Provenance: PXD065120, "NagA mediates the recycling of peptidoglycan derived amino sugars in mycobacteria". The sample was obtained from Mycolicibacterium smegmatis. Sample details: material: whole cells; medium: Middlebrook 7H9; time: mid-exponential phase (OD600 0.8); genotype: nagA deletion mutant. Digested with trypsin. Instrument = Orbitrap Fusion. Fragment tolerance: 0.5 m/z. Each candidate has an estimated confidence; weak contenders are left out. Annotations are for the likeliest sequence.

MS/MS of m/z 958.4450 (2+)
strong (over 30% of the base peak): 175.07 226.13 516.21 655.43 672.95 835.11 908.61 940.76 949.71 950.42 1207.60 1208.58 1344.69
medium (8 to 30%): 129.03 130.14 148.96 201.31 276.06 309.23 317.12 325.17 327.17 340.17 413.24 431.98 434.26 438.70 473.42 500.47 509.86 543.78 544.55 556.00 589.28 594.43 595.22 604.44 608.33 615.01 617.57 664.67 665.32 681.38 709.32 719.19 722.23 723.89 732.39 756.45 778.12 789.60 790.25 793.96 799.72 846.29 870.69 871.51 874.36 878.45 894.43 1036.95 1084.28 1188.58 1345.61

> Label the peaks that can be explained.
175.07 → y1 +R
276.06 → y2 +T
413.24 → y3 +H
655.43 → y5 +LE
756.45 → y6 +T
1207.60 → y11
604.44 → y11^2
1344.69 → y12 +H
672.95 → y12^2
835.11 → y15^2 +PQV
878.45 → y16^2 +S
473.42 → b4
709.32 → b6 +VH
908.61 → b9 +GAA
327.17 → b3-H2O
317.12 → a3
681.38 → a6
949.71 → prec-H2O^2
950.42 → prec-NH3^2
1208.58 → y11 isotope
1345.61 → y12 isotope

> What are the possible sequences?
C(+57.02)SPQVHGAAHDTLEHTR [99%]